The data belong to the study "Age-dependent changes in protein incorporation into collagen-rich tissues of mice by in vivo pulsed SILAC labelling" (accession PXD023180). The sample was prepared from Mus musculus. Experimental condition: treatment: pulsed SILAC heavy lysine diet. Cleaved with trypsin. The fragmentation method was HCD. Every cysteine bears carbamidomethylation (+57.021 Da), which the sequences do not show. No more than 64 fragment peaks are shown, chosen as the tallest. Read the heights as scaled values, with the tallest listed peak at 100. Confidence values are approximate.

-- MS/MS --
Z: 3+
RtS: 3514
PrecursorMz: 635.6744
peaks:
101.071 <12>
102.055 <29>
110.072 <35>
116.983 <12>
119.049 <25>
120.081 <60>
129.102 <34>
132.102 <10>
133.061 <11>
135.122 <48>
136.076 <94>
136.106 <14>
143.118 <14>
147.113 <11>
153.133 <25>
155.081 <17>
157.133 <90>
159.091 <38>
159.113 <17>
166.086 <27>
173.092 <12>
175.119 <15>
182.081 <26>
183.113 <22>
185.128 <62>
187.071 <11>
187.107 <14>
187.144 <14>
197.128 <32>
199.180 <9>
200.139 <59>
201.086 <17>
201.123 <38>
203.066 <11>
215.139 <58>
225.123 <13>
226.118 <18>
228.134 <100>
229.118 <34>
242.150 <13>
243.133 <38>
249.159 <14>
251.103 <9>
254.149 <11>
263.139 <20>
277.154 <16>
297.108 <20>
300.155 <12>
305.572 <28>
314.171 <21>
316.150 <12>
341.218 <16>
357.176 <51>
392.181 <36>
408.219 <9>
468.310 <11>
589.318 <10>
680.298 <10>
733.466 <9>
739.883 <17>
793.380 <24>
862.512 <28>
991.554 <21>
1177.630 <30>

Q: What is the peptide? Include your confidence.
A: LAEISDVWEEMK[+6.0201]TTLK[+6.0201] (0.99)

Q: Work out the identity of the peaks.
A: {"102.055": "immonium E", "135.122": "y1-H2O", "136.106": "y1-NH3", "153.133": "y1", "157.133": "a2", "159.091": "immonium W", "185.128": "b2", "314.171": "b3", "316.150": "internal ISD", "468.310": "y4", "589.318": "y9^2+", "733.466": "y6", "739.883": "y12^2+", "862.512": "y7", "991.554": "y8", "1177.630": "y9"}